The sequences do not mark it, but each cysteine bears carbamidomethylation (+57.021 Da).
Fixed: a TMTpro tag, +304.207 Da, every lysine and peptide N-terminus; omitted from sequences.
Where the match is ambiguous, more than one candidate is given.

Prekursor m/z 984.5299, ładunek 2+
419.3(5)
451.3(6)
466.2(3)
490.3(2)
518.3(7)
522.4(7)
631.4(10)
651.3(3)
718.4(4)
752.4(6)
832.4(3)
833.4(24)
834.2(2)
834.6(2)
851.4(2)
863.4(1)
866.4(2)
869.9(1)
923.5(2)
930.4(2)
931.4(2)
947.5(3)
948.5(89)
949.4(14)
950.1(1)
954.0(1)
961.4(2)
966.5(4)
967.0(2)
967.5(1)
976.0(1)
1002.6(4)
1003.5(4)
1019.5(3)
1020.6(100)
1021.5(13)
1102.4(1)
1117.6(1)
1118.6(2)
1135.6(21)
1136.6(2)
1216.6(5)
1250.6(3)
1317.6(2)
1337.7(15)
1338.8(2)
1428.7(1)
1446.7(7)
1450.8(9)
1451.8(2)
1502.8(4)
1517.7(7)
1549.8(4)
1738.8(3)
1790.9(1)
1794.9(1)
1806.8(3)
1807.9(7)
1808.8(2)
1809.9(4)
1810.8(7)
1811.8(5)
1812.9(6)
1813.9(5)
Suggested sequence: NVLSDDPGNTEAK - 0.99
Molecular formula: C71[13C]14H140N18[15N]4O30
Precursor error: -0.2 ppm
Explained intensity: 81%
Bond coverage: 11 of 12
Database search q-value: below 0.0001
Protein: Thioredoxin domain-containing protein EC-YbbN (KY5_5545, A0A291QGI2)
Location: 215-227
Peak annotations: 451.3 = y1, 522.4 = y2, 651.3 = y3, 752.4 = y4, 866.4 = y5, 1020.6 = y7, 1135.6 = y8, 1250.6 = y9, 1337.7 = y10, 1450.8 = y11, 1549.8 = y12, 419.3 = b1, 518.3 = b2, 631.4 = b3, 718.4 = b4, 833.4 = b5, 948.5 = b6, 1216.6 = b9, 1317.6 = b10, 1446.7 = b11, 1517.7 = b12, 1002.6 = y7-H2O, 1117.6 = y8-H2O, 930.4 = b6-H2O, 1428.7 = b11-H2O, 490.3 = a2, 949.4 = b6 M+1, 1021.5 = y7 M+1, 1136.6 = y8 M+1, 1338.8 = y10 M+1, 1451.8 = y11 M+1

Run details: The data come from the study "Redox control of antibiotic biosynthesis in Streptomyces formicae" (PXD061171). The sample analysed here came from Streptomyces formicae. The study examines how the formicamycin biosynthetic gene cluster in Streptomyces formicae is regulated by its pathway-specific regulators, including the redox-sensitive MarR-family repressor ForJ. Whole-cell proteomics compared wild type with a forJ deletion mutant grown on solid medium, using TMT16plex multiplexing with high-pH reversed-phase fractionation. Sample details: material: whole-cell biomass; medium: SFM agar; time: 5 days growth. The proteins had been digested by trypsin. The measurements used Orbitrap Eclipse as the mass spectrometer and CID for fragmentation. Expect fragment mass errors of up to 0.5 m/z.